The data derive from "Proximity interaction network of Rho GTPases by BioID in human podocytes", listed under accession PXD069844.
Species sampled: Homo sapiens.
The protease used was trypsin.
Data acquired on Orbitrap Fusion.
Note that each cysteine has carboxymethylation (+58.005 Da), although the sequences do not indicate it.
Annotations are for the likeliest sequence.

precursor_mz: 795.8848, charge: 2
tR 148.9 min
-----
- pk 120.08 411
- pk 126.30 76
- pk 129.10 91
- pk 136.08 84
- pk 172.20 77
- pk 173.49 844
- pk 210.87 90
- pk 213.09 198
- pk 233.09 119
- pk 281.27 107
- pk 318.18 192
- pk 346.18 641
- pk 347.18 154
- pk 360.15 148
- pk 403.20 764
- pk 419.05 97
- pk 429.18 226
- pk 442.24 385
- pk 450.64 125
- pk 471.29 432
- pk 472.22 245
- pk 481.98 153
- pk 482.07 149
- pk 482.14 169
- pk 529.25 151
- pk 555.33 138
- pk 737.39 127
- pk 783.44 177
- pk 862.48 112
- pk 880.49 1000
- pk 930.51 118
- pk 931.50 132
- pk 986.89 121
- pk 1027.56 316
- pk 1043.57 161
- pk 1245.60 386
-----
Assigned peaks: 442.24 (y(4)); 555.33 (y(5)); 783.44 (y(7)); 880.49 (y(8)); 1027.56 (y(9)); 1245.60 (y(11)); 233.09 (b(2)); 346.18 (b(3)); 403.20 (b(4)); 129.10 (y(1)-H2O); 862.48 (y(8)-H2O); 318.18 (a(3)); 213.09 (internal-PD); 360.15 (internal-FPD); 120.08 (F immonium)
Peptide call: (+27.99)-GFLGCFPDIIGTHK (prob. 0.90)
Theoretical neutral mass: 1589.7548 Da; Error: +0.1 ppm; Neutral mass: 1589.755 Da